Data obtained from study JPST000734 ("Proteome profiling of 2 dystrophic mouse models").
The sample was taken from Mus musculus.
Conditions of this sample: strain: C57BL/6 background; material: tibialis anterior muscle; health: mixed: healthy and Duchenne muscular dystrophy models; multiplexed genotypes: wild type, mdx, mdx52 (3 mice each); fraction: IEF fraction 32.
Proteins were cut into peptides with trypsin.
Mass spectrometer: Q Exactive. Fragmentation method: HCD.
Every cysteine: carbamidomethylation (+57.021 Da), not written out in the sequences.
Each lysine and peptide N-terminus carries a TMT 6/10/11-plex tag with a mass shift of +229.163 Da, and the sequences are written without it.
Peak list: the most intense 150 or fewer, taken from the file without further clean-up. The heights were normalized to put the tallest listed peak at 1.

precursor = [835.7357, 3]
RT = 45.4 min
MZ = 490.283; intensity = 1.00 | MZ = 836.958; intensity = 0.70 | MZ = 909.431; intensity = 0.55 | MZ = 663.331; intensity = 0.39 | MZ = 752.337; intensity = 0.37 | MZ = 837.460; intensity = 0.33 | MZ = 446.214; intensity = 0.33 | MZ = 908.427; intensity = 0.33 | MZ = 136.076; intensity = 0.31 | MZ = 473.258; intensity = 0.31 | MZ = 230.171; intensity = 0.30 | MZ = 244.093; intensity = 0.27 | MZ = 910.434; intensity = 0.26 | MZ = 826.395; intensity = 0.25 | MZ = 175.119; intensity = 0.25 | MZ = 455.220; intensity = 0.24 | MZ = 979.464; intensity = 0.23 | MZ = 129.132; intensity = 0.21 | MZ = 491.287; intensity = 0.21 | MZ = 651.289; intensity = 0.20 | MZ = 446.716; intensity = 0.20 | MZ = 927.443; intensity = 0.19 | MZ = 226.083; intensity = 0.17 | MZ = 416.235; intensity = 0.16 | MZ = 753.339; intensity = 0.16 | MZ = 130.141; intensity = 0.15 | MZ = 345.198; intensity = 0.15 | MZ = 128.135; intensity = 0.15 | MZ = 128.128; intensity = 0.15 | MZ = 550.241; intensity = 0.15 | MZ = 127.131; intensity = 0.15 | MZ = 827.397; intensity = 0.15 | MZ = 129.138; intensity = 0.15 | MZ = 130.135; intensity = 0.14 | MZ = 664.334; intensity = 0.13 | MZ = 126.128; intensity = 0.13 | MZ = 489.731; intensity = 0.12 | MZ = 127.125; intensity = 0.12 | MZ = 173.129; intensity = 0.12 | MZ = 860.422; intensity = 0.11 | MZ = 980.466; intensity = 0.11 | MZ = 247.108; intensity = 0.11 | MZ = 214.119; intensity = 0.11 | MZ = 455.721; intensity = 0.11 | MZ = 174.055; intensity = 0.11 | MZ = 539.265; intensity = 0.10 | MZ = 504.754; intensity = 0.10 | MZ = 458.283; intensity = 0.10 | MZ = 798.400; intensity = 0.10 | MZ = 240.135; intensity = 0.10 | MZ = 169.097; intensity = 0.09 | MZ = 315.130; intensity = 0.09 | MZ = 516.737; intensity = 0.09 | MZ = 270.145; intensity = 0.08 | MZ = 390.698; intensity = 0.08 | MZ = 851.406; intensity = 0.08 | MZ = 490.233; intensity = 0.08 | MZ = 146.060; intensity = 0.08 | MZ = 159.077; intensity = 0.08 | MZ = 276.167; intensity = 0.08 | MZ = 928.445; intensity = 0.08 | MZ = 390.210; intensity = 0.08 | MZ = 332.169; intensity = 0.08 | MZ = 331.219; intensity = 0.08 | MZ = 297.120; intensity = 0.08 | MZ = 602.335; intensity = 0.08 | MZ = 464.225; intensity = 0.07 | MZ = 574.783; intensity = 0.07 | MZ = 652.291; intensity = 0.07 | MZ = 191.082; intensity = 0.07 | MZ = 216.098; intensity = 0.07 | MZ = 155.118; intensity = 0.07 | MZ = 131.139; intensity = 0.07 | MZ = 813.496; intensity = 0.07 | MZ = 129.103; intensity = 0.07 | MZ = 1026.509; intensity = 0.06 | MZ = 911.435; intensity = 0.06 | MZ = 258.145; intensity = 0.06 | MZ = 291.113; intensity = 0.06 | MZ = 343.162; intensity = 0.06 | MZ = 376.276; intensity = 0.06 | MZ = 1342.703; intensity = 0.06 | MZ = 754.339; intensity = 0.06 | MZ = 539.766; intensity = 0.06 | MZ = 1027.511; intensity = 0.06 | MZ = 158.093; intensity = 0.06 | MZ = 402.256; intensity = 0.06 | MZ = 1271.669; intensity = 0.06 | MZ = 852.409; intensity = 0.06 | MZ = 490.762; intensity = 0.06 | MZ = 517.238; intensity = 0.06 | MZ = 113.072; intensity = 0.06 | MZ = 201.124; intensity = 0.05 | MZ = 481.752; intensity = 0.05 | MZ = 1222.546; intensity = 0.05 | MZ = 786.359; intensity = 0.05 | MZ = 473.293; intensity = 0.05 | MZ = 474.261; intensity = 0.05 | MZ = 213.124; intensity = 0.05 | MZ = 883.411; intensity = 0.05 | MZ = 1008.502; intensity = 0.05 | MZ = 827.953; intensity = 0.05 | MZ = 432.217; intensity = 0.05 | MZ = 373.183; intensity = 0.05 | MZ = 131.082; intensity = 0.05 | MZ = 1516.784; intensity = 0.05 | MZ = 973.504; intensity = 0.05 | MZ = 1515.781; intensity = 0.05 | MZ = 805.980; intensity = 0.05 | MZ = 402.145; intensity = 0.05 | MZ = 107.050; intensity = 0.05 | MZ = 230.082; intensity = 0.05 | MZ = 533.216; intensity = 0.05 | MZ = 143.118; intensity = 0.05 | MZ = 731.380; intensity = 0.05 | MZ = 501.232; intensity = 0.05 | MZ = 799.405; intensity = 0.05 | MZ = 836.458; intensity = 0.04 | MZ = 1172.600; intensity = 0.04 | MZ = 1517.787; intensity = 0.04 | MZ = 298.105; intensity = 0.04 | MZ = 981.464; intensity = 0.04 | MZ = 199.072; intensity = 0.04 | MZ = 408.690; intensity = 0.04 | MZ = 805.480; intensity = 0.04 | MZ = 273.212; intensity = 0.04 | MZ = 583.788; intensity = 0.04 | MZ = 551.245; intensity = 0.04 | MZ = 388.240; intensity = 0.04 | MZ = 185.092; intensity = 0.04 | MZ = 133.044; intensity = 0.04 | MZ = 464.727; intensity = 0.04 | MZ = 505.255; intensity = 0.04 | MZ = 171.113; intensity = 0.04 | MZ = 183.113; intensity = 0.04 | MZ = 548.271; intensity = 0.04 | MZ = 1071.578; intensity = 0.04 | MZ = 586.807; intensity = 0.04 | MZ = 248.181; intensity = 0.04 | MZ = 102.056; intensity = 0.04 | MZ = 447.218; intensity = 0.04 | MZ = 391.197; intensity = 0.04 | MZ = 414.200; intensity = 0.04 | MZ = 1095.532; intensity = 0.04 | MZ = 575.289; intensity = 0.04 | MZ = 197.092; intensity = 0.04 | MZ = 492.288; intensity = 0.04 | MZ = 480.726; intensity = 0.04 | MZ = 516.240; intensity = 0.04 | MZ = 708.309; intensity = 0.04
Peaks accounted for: 175.12 = y1+ +R; 276.17 = y2+ +T; 390.21 = y3+ +N; 550.24 = y4+ +C; 651.29 = y5+ +T; 752.34 = y6+ +T; 851.41 = y7+ +V; 908.43 = y8+ +G; 979.46 = y9+ +A; 1222.55 = y11+ +NE; 345.20 = b1+ +D; 416.24 = b2+ +A; 473.26 = b3+ +G; 663.33 = b4+ +W(+3.99); 826.40 = b5+ +Y; 927.44 = b6+ +T; 1026.51 = b7+ +V; 158.09 = y1-NH3+; 373.18 = y3-NH3+; 533.22 = y4-NH3+; 909.43 = b6-H2O+; 1008.50 = b7-H2O+; 1095.53 = b8-H2O+; 388.24 = a2+; 798.40 = a5+; 240.14 = internal-VSA-H2O; 258.15 = internal-VSA; 297.12 = internal-NEA-H2O; 315.13 = internal-NEA; 343.16 = internal-VNE; 414.20 = internal-AVNE; 102.06 = imm(E); 133.04 = imm(C(cam)); 136.08 = imm(Y); 230.17 = whole tag; 126.13 = tag reporter; 127.13 = tag reporter; 127.13 = tag reporter; 128.13 = tag reporter; 128.14 = tag reporter; 129.13 = tag reporter; 129.14 = tag reporter; 130.14 = tag reporter; 130.14 = tag reporter; 131.14 = tag reporter; 474.26 = b3+ isotope; 551.25 = y4+ isotope; 652.29 = y5+ isotope; 664.33 = b4+ isotope; 753.34 = y6+ isotope; 754.34 = y6+ 2nd isotope; 799.41 = a5+ isotope; 827.40 = b5+ isotope; 852.41 = y7+ isotope; 910.43 = b6-H2O+ isotope; 911.44 = b6-H2O+ 2nd isotope; 928.45 = b6+ isotope; 980.47 = y9+ isotope; 981.46 = y9+ 2nd isotope; 1027.51 = b7+ isotope
Potential peptides:
1) DAGW(+3.99)YTVSAVNEAGVTTCNTR: 0.90
PTMs: oxidation to kynurenine on W4; Chemical formula: C102[13C]4H166N29[15N]O38S; Mass error: +1.9 ppm; Cleavages seen: 17 of 20; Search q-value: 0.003; From protein: Myotilin (Myot, Q9JIF9); Residues: 415-435; Species: Mus musculus; Precursor neutral mass: 2504.185 Da